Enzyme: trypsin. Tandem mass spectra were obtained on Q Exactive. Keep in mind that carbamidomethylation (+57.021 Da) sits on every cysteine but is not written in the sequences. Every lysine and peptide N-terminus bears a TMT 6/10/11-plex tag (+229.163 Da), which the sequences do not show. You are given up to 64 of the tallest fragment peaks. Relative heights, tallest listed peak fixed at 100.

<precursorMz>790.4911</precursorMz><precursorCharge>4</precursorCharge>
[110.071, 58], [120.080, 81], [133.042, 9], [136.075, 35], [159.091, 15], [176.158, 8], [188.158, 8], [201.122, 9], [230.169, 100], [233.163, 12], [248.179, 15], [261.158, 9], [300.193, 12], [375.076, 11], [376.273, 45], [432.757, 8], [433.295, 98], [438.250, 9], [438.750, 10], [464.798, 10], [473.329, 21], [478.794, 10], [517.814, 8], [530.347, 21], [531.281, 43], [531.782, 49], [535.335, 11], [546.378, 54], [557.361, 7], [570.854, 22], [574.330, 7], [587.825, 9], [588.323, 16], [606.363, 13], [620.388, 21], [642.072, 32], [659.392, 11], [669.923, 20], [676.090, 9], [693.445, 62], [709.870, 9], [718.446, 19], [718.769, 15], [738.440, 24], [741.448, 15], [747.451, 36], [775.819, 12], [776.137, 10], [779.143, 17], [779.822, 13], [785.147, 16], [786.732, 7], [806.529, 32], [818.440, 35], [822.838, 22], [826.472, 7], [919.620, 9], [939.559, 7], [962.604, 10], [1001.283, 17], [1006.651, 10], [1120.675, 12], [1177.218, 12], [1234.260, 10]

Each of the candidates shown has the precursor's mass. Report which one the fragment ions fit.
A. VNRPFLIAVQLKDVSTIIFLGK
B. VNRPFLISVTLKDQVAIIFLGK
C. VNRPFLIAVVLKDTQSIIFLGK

Which one? C, VNRPFLIAVVLKDTQSIIFLGK. b and y ion matches: 16 for A, 14 for B and 21 for C.

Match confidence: probable
Fragment matches: F immonium (120.08), int SI (201.12), whole tag (230.17), int FL-CO (233.16), int FL (261.16), b3++ (300.19), y1 (376.27), y2 (433.30), b6++ (478.79), b7++ (535.34), y3 (546.38), b8++ (570.85), b9++ (620.39), b13+++ (642.07), b10++ (669.92), y4 (693.45), b15+++ (718.45), b16+++ (747.45), b17+++ (785.15), y5 (806.53), b18+++ (822.84), b5-NH3 (826.47), y6 (919.62), b6-NH3 (939.56), b13++ (962.60), y7 (1006.65), b16++ (1120.68), b17++ (1177.22)